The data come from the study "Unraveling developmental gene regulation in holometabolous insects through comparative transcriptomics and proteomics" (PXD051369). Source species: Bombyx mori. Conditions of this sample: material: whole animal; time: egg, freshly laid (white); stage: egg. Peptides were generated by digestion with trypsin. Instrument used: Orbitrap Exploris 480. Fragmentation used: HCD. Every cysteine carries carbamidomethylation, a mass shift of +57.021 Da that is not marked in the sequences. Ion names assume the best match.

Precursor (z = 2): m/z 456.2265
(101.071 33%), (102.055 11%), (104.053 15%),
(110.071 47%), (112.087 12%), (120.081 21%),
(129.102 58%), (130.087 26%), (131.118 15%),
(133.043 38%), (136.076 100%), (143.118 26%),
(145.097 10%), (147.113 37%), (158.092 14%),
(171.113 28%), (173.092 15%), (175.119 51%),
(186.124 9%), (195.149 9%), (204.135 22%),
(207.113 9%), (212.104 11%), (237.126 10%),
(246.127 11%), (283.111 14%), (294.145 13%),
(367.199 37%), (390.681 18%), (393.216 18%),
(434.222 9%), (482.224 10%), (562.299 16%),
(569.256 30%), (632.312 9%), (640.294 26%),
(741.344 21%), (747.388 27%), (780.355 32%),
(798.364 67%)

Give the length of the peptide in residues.
9 residues long.

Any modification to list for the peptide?
No modification to report.

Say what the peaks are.
- 147.113: y1 +K
- 204.135: y2 +G
- 367.199: y3 +Y
- 482.224: y4 +D
- 569.256: y5 +S
- 640.294: y6 +A
- 741.344: y7 +T
- 798.364: y8 +G
- 171.113: b2 +IG
- 129.102: y1-H2O
- 130.087: y1-NH3
- 186.124: y2-H2O
- 780.355: y8-H2O
- 390.681: y8-H2O^2+
- 143.118: a2
- 145.097: internal TA-CO
- 173.092: internal TA
- 136.076: immonium Y

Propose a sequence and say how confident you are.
{"IGTASDYGK": "99%"}

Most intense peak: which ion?
At m/z 136.076: immonium Y, corresponding to the immonium ion of tyrosine.

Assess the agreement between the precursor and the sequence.
That is an error of -1.3 ppm, since the calculated m/z is 456.2271.

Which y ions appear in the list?
y1, y2, y3, y4, y5, y6, y7 and y8.